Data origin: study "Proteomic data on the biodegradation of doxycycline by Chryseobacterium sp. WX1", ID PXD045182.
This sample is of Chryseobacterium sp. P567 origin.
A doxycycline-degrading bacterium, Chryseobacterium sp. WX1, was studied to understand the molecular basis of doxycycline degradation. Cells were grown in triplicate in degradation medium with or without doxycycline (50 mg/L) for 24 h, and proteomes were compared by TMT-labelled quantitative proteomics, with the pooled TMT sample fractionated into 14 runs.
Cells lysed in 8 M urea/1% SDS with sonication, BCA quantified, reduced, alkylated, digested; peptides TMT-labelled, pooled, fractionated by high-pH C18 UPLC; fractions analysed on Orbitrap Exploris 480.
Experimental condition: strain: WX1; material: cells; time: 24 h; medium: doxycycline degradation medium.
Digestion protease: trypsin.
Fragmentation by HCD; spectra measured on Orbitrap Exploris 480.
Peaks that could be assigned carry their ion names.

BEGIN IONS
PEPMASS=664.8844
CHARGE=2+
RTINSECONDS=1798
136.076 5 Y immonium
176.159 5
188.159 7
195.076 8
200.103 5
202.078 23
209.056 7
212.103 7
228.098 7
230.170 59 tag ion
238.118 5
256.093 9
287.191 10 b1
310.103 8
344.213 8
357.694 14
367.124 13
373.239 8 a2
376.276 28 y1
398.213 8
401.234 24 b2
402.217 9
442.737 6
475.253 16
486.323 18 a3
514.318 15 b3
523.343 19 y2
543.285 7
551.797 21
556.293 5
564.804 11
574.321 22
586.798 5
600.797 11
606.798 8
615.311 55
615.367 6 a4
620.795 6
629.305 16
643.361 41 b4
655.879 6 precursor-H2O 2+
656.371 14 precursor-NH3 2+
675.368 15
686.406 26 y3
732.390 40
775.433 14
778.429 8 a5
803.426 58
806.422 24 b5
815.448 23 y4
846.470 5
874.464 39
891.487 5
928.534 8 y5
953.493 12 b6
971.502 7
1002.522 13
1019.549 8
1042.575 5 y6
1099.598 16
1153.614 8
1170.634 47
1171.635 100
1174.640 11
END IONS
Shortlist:
1. (tmt)-GNIEYFK(tmt), probability 99%
Mods: a TMT 6/10/11-plex tag on the N-terminus and a TMT 6/10/11-plex tag on K7 | Chemical formula: C57[13C]8H99N11[15N]2O16 | Theoretical neutral mass: 1327.7542 Da | Error: +0.0 ppm | Intensity explained: 34% | Bond coverage: 6 of 6 | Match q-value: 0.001 | From protein: TonB-dependent receptor (EU348_17185, A0A411DR24) | Order not fixed by the main ion series: none